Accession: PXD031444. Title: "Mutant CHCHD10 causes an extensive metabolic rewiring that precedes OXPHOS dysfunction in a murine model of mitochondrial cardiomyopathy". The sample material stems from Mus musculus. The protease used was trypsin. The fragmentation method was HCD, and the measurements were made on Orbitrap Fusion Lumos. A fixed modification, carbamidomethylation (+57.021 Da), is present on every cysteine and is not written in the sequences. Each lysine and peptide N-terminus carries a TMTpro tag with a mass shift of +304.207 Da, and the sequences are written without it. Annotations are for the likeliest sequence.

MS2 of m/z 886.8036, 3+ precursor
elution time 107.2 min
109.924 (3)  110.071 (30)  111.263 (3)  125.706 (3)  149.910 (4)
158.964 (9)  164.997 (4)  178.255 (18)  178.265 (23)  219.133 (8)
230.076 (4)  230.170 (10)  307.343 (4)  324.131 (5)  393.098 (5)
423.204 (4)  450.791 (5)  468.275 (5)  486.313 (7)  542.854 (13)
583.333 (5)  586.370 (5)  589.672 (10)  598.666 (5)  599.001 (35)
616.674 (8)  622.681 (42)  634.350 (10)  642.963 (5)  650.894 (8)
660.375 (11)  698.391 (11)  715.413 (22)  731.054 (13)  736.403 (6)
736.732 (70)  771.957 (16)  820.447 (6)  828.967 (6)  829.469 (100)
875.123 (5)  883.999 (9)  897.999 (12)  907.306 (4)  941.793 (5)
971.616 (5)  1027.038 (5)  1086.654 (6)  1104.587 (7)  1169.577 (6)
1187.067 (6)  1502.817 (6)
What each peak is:
219.133 y2 +SI
468.275 b1 +Y
450.791 b2^2 +K
971.616 b3 +A
486.313 b3^2
542.854 b4^2 +I
586.370 b5^2 +S
650.894 b6^2 +E
715.413 b7^2 +E
771.957 b8^2 +L
829.469 b9^2 +D
897.999 b10^2 +H
1104.587 b14^2
324.131 DHA internal
110.071 imm. H
Peptide call: YKAISEELDHALNDMTSI (prob. 99%)
Modified residues: only the fixed ones
Chemical formula: C104[13C]14H190N24[15N]4O38S
Calculated monoisotopic mass: 2657.3868 Da
Precursor mass error: +0.8 ppm
Matched intensity: 39%
Cleavages seen: 12 of 17
Protein match: Tropomyosin alpha-1 chain (Tpm1, P58771)
Neutral mass: 2657.389 Da
Stretches of unproven order: A11-D14, M15-T16, S17-I18